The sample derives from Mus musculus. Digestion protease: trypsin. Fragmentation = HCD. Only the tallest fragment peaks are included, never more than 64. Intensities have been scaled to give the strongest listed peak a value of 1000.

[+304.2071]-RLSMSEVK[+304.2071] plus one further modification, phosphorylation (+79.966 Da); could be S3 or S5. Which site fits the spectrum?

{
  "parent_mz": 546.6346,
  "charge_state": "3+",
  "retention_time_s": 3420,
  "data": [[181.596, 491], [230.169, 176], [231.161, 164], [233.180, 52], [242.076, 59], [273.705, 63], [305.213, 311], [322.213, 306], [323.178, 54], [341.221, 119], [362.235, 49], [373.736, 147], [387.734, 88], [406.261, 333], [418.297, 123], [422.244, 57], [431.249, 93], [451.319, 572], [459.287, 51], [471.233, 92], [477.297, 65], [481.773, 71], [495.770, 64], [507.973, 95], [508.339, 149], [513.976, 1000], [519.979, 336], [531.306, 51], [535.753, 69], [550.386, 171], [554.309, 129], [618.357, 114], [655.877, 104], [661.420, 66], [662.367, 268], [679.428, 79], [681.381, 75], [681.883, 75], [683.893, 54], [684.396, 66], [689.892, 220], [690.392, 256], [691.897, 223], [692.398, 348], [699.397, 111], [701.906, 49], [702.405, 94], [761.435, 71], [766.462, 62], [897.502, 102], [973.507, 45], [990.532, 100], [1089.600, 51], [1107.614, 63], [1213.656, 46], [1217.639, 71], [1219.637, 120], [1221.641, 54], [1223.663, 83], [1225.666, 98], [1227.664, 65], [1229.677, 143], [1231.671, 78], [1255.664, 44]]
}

The ion evidence from y4 at 766.462 and y5 at 897.502 matches a modified S3 and not a modification on S5. The residue carrying it is S3: [+304.2071]-RLS[+79.9663]MSEVK[+304.2071].

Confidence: 99%
Fragment ions:
231.161	b1^2
305.213	intact tag
322.213	b3-H3PO4^2
387.734	b4-H3PO4^2
431.249	b5-H3PO4^2
451.319	y1
471.233	b5-H2O^2
495.770	b6-H3PO4^2
513.976	p-H3PO4^3
535.753	b6-H2O^2
550.386	y2
661.420	y3-H2O
679.428	y3
766.462	y4
897.502	y5
990.532	b6-H3PO4
1089.600	b7-H3PO4